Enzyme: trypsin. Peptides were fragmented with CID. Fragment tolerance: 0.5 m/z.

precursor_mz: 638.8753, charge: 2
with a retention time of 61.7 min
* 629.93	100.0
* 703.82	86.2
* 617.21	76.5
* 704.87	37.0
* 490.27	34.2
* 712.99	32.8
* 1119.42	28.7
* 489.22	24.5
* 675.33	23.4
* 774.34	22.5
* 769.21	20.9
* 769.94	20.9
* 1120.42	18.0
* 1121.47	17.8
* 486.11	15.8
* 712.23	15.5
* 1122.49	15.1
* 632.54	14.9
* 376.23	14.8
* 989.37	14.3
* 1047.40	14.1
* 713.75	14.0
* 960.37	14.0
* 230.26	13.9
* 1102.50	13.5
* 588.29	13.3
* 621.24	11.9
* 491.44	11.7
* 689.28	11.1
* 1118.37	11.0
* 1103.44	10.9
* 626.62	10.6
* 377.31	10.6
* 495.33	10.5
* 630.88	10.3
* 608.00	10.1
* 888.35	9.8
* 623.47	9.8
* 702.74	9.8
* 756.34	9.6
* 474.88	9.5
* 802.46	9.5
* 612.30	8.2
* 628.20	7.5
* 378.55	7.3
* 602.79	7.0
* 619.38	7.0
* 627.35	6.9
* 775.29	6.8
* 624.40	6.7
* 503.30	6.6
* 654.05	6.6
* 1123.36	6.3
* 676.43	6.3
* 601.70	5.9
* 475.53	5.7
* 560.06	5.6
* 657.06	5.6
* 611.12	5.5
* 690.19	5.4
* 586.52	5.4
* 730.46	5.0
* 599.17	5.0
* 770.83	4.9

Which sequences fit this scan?
(tmt)-SGTISVNTLR [0.99]

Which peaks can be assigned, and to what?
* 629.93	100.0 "precursor-H2O^2+"
* 703.82	86.2 "unassigned"
* 617.21	76.5 "unassigned"
* 704.87	37.0 "unassigned"
* 490.27	34.2 "unassigned"
* 712.99	32.8 "unassigned"
* 1119.42	28.7 "unassigned"
* 489.22	24.5 "unassigned"
* 675.33	23.4 "b5"
* 774.34	22.5 "b6"
* 769.21	20.9 "unassigned"
* 769.94	20.9 "unassigned"
* 1120.42	18.0 "unassigned"
* 1121.47	17.8 "unassigned"
* 486.11	15.8 "y4-NH3"
* 712.23	15.5 "unassigned"
* 1122.49	15.1 "unassigned"
* 632.54	14.9 "unassigned"
* 376.23	14.8 "unassigned"
* 989.37	14.3 "b8"
* 1047.40	14.1 "unassigned"
* 713.75	14.0 "unassigned"
* 960.37	14.0 "y9"
* 230.26	13.9 "unassigned"
* 1102.50	13.5 "b9"
* 588.29	13.3 "b4"
* 621.24	11.9 "unassigned"
* 491.44	11.7 "unassigned"
* 689.28	11.1 "y6"
* 1118.37	11.0 "unassigned"
* 1103.44	10.9 "b9 M+1"
* 626.62	10.6 "unassigned"
* 377.31	10.6 "unassigned"
* 495.33	10.5 "unassigned"
* 630.88	10.3 "unassigned"
* 608.00	10.1 "unassigned"
* 888.35	9.8 "b7"
* 623.47	9.8 "unassigned"
* 702.74	9.8 "unassigned"
* 756.34	9.6 "b6-H2O"
* 474.88	9.5 "unassigned"
* 802.46	9.5 "y7"
* 612.30	8.2 "unassigned"
* 628.20	7.5 "unassigned"
* 378.55	7.3 "unassigned"
* 602.79	7.0 "unassigned"
* 619.38	7.0 "unassigned"
* 627.35	6.9 "unassigned"
* 775.29	6.8 "b6 M+1"
* 624.40	6.7 "unassigned"
* 503.30	6.6 "y4"
* 654.05	6.6 "unassigned"
* 1123.36	6.3 "unassigned"
* 676.43	6.3 "b5 M+1"
* 601.70	5.9 "unassigned"
* 475.53	5.7 "unassigned"
* 560.06	5.6 "unassigned"
* 657.06	5.6 "unassigned"
* 611.12	5.5 "unassigned"
* 690.19	5.4 "y6 M+1"
* 586.52	5.4 "unassigned"
* 730.46	5.0 "unassigned"
* 599.17	5.0 "unassigned"
* 770.83	4.9 "unassigned"

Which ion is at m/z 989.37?
m/z 989.37: b8, the first 8 residues (SGTISVNT), charge 1+.